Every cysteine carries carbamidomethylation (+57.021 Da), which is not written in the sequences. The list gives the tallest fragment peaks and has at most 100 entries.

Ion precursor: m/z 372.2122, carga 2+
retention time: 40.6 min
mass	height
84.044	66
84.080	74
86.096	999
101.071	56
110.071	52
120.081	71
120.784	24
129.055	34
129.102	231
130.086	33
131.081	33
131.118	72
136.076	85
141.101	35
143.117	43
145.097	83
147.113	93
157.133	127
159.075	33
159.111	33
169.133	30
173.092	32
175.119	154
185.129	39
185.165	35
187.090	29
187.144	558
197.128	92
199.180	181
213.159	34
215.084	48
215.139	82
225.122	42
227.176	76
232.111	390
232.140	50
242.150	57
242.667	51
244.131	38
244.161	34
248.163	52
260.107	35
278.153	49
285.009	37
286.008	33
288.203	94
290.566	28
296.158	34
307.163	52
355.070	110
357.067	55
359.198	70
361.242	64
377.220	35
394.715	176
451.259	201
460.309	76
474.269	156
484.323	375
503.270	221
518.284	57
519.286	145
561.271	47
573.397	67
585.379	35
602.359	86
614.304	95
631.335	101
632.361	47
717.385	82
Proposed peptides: {"[Gln->pyro-Glu]-QIAAVMK": "high, 90%"}
Mods: cyclisation to pyroglutamate on the N-terminus
Formula: C33H58N8O9S
Monoisotopic mass: 742.4047 Da
Bonds covered: 5 of 6
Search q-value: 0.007
Protein: Aspartate aminotransferase (Got1, G3GZZ0)
Protein positions: 208-214
Organism: Cricetulus griseus
Assigned peaks:
86.096: imm L/I
129.102: y(1)-H2O
519.286: y(5)
147.113: y(1)
197.128: a(2)
84.080: imm K-NH3
84.044: a(1)
242.150: AAV internal
101.071: imm Q
278.153: y(2)
225.122: b(2)
377.220: y(3)
296.158: b(3)
130.086: y(1)-NH3

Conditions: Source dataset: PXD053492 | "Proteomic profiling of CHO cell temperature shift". Source organism: Cricetulus griseus. Experimental condition: strain: CHO-K1 (monoclonal antibody producing); material: cells; medium: SFM-II; treatment: temperature shift to 31 °C. Cleaved with trypsin. Recorded with HCD fragmentation (instrument: Orbitrap Eclipse).